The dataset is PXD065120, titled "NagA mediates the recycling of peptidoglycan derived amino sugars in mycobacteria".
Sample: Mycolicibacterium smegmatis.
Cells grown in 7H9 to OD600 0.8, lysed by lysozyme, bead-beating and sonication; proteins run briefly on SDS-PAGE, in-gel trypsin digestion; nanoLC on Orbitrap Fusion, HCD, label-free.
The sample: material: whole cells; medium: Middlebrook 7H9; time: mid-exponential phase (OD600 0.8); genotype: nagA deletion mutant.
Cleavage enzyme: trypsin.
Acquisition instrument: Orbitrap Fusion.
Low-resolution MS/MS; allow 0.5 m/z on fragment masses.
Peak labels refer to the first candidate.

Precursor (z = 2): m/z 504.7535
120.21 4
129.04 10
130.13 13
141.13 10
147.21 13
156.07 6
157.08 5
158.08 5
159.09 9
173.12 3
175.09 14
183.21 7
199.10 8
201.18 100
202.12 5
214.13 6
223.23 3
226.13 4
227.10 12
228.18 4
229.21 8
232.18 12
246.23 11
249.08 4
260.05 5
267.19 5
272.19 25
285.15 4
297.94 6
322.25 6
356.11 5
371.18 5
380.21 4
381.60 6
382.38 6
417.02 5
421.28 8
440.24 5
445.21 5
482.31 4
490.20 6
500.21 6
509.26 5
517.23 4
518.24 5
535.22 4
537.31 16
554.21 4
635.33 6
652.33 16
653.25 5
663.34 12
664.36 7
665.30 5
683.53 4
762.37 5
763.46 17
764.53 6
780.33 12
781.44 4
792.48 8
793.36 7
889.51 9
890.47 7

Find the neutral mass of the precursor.
The value is 1007.492 Da, the product of (m/z − 1.00728) and 2.

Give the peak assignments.
147.21 (y1 +K); 246.23 (y2 +V); 537.31 (y5 +GSF); 652.33 (y6 +D); 780.33 (y7 +Q); 763.46 (b7); 130.13 (y1-NH3); 635.33 (y6-NH3); 762.37 (y7-H2O); 201.18 (a2); 229.21 (b2 or y2-NH3); 120.21 (Imm-F); 653.25 (y6 iso1); 764.53 (b7 iso1); 781.44 (y7 iso1)

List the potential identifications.
DIQDGSFVK [99%]